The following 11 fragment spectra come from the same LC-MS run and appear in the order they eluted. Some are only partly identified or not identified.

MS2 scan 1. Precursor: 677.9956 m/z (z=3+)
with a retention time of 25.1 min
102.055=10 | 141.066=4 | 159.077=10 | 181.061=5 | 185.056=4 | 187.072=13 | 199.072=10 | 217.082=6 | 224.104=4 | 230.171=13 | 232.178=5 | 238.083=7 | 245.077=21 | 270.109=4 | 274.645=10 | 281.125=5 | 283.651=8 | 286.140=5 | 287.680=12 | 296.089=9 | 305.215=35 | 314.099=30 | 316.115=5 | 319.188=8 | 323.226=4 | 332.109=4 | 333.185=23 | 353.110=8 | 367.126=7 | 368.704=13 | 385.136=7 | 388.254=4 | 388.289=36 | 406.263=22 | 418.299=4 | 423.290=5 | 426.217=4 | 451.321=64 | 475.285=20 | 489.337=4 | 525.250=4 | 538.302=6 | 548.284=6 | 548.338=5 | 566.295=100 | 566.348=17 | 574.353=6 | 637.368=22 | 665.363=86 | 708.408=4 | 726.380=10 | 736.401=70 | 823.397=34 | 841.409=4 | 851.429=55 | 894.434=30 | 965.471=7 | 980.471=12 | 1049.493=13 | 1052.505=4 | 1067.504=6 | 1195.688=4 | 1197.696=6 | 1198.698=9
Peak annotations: 566.295: b2+ | 665.363: b3+ | 736.401: b4+ | 451.321: y1+ | 851.429: b5+ | 305.215: tag ion | 823.397: y4+ | 314.099: DES-H2O internal | 894.434: y5+ | 406.263: b1+ | 637.368: a3+ | 245.077: DE internal | 566.348: y2+ | 1049.493: b7-H2O+ | 187.072: AD internal | 980.471: b6+ | 726.380: y3+ | 102.055: immonium E | 159.077: SA internal | 199.072: ES-H2O internal | 965.471: y6+ | 217.082: ES internal | 538.302: a2+ | 548.284: b2-H2O+ | 1067.504: b7+ | 286.140: VAD internal | 548.338: y2-H2O+ | 316.115: ADE internal | 332.109: DES internal | 1052.505: y7+ | 141.066: SA-H2O internal | 708.408: a4+
Candidate sequences: {"(+304.21)-TC(+57.02)VADESAAN(-17.03)C(+57.02)DK(+304.21)": 0.75}
Measured neutral mass: 2030.965 Da

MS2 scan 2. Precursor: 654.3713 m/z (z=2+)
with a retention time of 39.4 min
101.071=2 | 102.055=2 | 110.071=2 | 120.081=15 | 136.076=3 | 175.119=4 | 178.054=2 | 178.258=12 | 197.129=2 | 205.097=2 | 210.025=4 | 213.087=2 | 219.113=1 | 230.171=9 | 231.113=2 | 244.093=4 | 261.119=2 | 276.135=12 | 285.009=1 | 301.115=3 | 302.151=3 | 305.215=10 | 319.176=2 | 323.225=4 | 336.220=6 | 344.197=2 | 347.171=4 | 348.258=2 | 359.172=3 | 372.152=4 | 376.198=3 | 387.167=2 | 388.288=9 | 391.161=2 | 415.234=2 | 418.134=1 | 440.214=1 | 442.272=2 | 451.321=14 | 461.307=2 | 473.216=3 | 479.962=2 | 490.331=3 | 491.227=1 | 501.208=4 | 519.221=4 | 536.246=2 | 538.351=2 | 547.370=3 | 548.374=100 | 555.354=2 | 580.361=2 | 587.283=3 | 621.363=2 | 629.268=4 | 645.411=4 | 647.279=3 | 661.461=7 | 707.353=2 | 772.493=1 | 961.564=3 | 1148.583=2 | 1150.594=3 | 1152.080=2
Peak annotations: 548.374: y2+ | 120.081: immonium F | 451.321: y1+ | 276.135: b3+ | 305.215: tag ion | 661.461: y3+ | 519.221: b6+ | 244.093: DQ internal | 501.208: b6-H2O+ | 372.152: AGDQ internal | 347.171: b4+ | 629.268: b7-H2O+ | 301.115: GDQ internal | 647.279: b7+ | 961.564: y6+ | 101.071: a2+ | 319.176: a4+ | 391.161: FAGD internal | 205.097: GF internal | 772.493: y4-NH3+ | 491.227: a6+ | 219.113: FA internal
Candidate sequences: {"AGFAGDQIPK(+304.21)": 0.99}
Formula: C53[13C]7H95N13[15N]2O17
Measured neutral mass: 1306.728 Da
Order taken from the database: A1-F3, G5-D6

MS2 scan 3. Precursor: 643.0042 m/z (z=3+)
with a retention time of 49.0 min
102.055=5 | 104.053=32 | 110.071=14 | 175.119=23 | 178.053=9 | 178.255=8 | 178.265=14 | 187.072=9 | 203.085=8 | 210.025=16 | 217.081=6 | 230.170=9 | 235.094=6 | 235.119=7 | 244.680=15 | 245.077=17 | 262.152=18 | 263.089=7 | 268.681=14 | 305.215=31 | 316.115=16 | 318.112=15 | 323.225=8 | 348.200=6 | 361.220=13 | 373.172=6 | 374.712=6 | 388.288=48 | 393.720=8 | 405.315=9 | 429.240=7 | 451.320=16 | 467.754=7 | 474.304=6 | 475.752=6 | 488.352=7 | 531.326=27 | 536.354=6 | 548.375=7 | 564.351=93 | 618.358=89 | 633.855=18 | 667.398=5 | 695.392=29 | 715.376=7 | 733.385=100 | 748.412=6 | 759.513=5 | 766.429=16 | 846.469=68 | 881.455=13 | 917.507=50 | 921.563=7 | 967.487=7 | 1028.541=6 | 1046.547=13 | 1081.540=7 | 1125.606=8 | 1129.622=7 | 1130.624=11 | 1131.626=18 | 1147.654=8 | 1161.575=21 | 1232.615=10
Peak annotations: 733.385: y7+ | 564.351: b2+ | 618.358: y6+ | 846.469: y8+ | 917.507: y9+ | 104.053: immonium M | 305.215: tag ion | 695.392: b3+ | 531.326: y5+ | 175.119: y1+ | 1161.575: y11+ | 262.152: y2+ | 245.077: DE internal | 316.115: ADE internal | 766.429: b4+ | 318.112: MAD internal | 361.220: y3+ | 881.455: b5+ | 1046.547: y10+ | 1232.615: y12+ | 187.072: AD internal | 405.315: a1+ | 203.085: MA internal | 1081.540: b7+ | 263.089: MM internal | 715.376: y7-H2O+ | 536.354: a2+ | 235.094: MM-CO internal | 374.712: b4-H2O++ | 748.412: b4-H2O+ | 348.200: b3++ | 1028.541: y10-H2O+ | 474.304: y4+ | 373.172: LDSG internal | 217.081: DE-CO internal | 667.398: a3+ | 102.055: immonium E
Candidate sequences: {"K(+304.21)MMADEALDSGLVSR": 0.98}
Formula: C74[13C]7H140N20[15N]2O27S2
Protein's organism: Mus musculus
Measured neutral mass: 1925.991 Da
Order taken from the database: K1-M2

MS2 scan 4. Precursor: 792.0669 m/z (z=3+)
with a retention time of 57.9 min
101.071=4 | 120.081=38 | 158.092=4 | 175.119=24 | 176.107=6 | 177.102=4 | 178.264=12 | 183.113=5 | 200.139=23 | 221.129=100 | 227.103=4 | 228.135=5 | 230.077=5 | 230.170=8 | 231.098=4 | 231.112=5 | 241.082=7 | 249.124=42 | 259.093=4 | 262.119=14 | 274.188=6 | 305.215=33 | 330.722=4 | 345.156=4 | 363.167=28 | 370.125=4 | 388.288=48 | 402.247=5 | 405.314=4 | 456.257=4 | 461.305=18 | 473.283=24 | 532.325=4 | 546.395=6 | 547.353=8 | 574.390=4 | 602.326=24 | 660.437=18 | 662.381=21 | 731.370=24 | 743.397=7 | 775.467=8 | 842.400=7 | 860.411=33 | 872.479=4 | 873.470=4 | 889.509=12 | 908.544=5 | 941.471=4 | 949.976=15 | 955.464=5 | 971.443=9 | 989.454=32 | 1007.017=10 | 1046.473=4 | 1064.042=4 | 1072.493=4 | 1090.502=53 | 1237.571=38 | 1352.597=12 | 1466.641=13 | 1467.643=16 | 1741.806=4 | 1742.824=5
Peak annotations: 221.129: a2+ | 1090.502: y9+ | 249.124: b2+ | 120.081: immonium F | 1237.571: y10+ | 860.411: y7+ | 305.215: tag ion | 989.454: y8+ | 363.167: b3+ | 473.283: y4+ | 175.119: y1+ | 731.370: y6+ | 602.326: y5+ | 200.139: NI-CO internal | 662.381: K(+304.21)ND internal | 660.437: NIK(+304.21) internal | 1467.643: y12+ isotope | 949.976: y13++ | 262.119: FN internal | 1466.641: y12+ | 1352.597: y11+ | 971.443: y8-H2O+ | 775.467: IK(+304.21)ND internal | 547.353: K(+304.21)N internal | 842.400: y7-H2O+ | 241.082: EE-H2O internal | 274.188: y2+ | 546.395: IK(+304.21) internal | 228.135: NI internal | 231.112: b2-H2O+ | 402.247: y3+ | 230.077: ND internal | 231.098: TE internal | 259.093: EE internal | 101.071: immonium Q | 345.156: b3-H2O+ | 158.092: y1-NH3+ | 456.257: y4-NH3+ | 1072.493: y9-H2O+
Candidate sequences: {"TFNIK(+304.21)NDFTEEEEAQVR": 0.99}
Formula: C97[13C]7H161N25[15N]2O36
Protein's organism: Mus musculus
Measured neutral mass: 2373.179 Da
Order taken from the database: T1-F2

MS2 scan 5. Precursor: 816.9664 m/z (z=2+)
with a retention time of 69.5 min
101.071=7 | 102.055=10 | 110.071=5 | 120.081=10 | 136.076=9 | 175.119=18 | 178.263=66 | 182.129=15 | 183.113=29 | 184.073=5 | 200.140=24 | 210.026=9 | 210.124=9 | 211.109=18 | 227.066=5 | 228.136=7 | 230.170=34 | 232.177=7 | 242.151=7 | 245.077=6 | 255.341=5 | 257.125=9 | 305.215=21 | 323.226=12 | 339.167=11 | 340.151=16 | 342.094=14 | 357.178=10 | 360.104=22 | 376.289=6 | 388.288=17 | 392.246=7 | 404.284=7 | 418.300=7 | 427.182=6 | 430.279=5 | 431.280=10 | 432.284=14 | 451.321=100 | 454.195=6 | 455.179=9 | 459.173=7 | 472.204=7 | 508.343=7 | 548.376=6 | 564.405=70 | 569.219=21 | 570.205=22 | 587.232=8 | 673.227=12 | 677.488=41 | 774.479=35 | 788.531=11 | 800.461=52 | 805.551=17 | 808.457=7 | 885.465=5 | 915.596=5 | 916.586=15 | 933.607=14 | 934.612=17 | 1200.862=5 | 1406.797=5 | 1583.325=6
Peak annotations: 451.321: y1+ | 564.405: y2+ | 677.488: y3+ | 200.140: a2+ | 360.104: EDD internal | 570.205: b5-NH3+ | 569.219: b5-H2O+ | 305.215: tag ion | 211.109: b2-NH3+ | 805.551: y4+ | 340.151: b3-NH3+ | 916.586: y5-NH3+ | 342.094: EDD-H2O internal | 933.607: y5+ | 339.167: b3-H2O+ | 357.178: b3+ | 102.055: immonium E | 210.124: b2-H2O+ | 455.179: b4-NH3+ | 257.125: QQ internal | 587.232: b5+ | 472.204: b4+ | 228.136: b2+ | 459.173: VEDD internal | 242.151: IQ internal | 101.071: a1+ | 245.077: ED internal | 454.195: b4-H2O+ | 227.066: ED-H2O internal
Candidate sequences: {"QVEDDIQQLLK(+304.21)": 0.90}
Formula: C65[13C]7H122N16[15N]2O24
Protein's organism: Mus musculus
Measured neutral mass: 1631.918 Da
Order taken from the database: Q1-V2

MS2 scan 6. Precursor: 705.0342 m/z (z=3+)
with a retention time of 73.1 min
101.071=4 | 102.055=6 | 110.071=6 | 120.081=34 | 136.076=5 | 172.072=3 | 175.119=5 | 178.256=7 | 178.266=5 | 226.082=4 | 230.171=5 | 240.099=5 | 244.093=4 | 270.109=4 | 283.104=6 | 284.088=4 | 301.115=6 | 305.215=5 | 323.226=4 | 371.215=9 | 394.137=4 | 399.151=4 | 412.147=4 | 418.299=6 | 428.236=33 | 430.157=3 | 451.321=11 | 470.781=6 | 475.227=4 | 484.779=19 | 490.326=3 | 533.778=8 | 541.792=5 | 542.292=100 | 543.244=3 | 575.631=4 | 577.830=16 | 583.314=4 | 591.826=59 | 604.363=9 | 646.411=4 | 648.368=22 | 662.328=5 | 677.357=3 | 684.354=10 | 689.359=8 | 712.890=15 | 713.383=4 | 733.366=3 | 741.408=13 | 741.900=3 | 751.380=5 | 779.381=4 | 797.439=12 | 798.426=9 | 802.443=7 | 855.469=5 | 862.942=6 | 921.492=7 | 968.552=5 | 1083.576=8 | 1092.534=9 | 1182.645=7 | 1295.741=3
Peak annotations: 120.081: immonium F | 1092.534: y10+ | 921.492: b6+ | 102.055: immonium E | 305.215: tag ion | 751.380: b4+ | 175.119: y1+ | 733.366: b4-H2O+
Candidate sequences: {"(+304.21)-EESTLGVPGDFLETSAR as its M+1 isotope": 0.45}
Measured neutral mass: 2112.081 Da (M+1 peak)

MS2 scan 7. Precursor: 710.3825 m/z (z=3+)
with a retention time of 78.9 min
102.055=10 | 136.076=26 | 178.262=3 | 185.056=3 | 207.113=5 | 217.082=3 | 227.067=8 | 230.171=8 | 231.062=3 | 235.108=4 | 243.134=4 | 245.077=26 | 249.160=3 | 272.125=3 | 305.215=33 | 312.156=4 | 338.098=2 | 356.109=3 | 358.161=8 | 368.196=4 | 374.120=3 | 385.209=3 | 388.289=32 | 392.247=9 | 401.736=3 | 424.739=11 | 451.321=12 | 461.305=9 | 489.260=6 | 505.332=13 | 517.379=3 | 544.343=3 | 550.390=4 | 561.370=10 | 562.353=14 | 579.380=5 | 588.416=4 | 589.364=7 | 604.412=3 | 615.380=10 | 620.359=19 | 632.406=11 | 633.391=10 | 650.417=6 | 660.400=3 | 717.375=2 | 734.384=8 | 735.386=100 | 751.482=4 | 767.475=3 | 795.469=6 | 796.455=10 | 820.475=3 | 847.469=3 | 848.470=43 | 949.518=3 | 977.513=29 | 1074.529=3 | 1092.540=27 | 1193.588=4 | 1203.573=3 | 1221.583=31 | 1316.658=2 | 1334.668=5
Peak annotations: 735.386: b4+ | 848.470: b5+ | 305.215: tag ion | 620.359: b3+ | 562.353: y2-H2O+ | 451.321: y1+ | 102.055: immonium E | 358.161: EN(+0.98)L internal | 820.475: a5+ | 717.375: b4-H2O+
Candidate sequences: {"(+304.21)-VSEN(+0.98)LQELPSM(+15.99)EK(+304.21)": 0.35}
Measured neutral mass: 2128.126 Da

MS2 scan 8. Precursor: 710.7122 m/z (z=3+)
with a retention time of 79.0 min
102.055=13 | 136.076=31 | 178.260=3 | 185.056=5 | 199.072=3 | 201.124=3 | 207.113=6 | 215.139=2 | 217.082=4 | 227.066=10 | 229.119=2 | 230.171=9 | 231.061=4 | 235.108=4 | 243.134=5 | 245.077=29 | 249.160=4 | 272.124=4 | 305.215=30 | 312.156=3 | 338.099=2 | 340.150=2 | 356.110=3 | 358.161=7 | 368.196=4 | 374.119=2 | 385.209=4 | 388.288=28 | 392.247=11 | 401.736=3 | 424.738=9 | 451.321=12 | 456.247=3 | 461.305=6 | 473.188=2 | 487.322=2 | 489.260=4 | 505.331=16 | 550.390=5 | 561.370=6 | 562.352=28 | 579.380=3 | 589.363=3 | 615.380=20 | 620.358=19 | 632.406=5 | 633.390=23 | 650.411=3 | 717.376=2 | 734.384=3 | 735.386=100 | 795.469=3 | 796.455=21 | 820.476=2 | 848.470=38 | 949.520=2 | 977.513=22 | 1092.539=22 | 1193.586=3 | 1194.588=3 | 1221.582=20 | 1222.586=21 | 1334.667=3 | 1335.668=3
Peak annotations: nothing assigned
Candidate sequences: no reliable match
Measured neutral mass: 2129.115 Da

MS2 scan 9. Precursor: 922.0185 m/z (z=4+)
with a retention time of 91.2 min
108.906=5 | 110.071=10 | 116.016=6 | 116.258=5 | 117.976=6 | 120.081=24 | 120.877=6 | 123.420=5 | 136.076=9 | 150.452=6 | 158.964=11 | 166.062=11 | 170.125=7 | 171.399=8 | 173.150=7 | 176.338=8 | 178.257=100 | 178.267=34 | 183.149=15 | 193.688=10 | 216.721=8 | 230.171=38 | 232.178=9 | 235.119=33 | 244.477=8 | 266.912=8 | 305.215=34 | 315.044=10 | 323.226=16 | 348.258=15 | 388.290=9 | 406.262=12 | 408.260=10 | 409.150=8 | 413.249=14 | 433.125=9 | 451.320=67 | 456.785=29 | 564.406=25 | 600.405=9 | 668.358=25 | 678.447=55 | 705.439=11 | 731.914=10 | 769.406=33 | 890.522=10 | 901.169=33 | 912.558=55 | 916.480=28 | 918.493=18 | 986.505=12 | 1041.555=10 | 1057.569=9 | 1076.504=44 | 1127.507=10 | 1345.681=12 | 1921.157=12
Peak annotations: 451.320: y1+ | 912.558: y5+ | 678.447: y3+ | 1076.504: b6+ | 305.215: tag ion | 769.406: b4+ | 456.785: y5++ | 916.480: b5+ | 564.406: y2+ | 668.358: b3+ | 120.081: immonium F | 406.262: b1+ | 110.071: immonium H | 408.260: y4++
Candidate sequences: {"(+304.21)-TFDTFC(+57.02)PLGPALVTK(+304.21)DTIADPHNLK(+304.21) as its M+1 isotope": 0.90}
Formula: C149[13C]21H270N34[15N]6O47S
Protein's organism: Mus musculus
Measured neutral mass: 3684.045 Da (M+1 peak)
Order taken from the database: F2-D3, P7-D20

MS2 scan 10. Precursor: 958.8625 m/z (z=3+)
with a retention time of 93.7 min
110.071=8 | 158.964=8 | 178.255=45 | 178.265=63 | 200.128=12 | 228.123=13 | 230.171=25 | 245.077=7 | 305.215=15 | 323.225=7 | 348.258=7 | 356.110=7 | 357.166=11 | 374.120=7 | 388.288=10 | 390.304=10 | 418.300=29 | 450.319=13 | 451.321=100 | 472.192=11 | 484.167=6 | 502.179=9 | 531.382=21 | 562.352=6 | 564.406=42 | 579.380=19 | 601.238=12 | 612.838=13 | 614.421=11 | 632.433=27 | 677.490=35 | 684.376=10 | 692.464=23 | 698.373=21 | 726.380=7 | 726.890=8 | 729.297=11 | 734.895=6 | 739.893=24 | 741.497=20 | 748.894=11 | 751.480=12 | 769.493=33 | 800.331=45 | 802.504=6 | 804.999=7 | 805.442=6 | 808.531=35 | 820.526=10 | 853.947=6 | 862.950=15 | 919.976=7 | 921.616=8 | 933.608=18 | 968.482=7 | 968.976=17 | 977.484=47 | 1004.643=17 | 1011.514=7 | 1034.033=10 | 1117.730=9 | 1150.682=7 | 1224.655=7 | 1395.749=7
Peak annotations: 451.321: y1+ | 977.484: b15++ | 564.406: y2+ | 677.490: y3+ | 808.531: y4+ | 769.493: b4+ | 418.300: b1+ | 632.433: b3+ | 739.893: b11-H2O++ | 531.382: b2+ | 698.373: b10++ | 741.497: a4+ | 968.976: b15-NH3++ | 305.215: tag ion | 862.950: b13++ | 612.838: b8++ | 751.480: b4-H2O+ | 748.894: b11++ | 614.421: b3-H2O+ | 390.304: a1+ | 1034.033: b16++ | 921.616: y5+ | 110.071: immonium H | 968.482: b15-H2O++ | 1395.749: b10+ | 919.976: b14++ | 1150.682: y7+ | 853.947: b13-H2O++ | 805.442: b12++
Candidate sequences: {"(+304.21)-IITHPN(-17.03)FNGNTLDNDIMLIK(+304.21)": 0.35, "(+304.21)-IITHPNFN(-17.03)GNTLDNDIMLIK(+304.21)": 0.35}
Measured neutral mass: 2873.566 Da

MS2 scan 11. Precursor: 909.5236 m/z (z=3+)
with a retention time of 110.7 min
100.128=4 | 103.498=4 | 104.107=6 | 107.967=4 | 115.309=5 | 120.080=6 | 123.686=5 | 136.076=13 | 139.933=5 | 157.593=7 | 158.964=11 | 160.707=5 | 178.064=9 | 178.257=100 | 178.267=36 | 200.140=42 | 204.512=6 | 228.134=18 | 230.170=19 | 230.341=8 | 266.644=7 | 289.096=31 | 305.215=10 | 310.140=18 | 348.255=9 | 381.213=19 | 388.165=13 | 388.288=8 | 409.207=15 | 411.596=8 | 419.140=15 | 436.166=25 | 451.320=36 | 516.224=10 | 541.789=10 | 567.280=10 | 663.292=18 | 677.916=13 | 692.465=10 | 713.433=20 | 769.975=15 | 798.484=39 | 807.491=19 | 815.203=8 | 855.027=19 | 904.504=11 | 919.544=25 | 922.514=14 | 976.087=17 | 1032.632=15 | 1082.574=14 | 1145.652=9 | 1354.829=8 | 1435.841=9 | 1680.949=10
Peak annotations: 200.140: a2+ | 798.484: y9++ | 451.320: y1+ | 289.096: C(+57.02)Q internal | 919.544: y11++ | 436.166: C(+57.02)QF internal | 713.433: y7++ | 807.491: y4+ | 855.027: y10++ | 663.292: b5+ | 228.134: b2+ | 976.087: y12++ | 1032.632: y13++ | 769.975: y8++ | 922.514: y5+ | 388.165: b3+ | 677.916: y6++ | 904.504: y5-H2O+ | 516.224: b4+ | 305.215: tag ion | 692.465: y3+ | 1354.829: y6+ | 120.080: immonium F
Candidate sequences: {"NIC(+57.02)QFLIEIGLAK(+304.21)DDQLK(+304.21)": 0.99}
Formula: C110[13C]14H206N26[15N]4O35S
Protein's organism: Mus musculus
Measured neutral mass: 2725.549 Da
Order taken from the database: N1-I2, Q16-L17

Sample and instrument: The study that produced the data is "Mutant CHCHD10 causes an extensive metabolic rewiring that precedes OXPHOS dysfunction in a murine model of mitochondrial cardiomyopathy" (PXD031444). The sample analysed here came from Mus musculus. The sample: material: heart. The proteins had been digested by trypsin. Data were collected with HCD fragmentation on Orbitrap Fusion Lumos.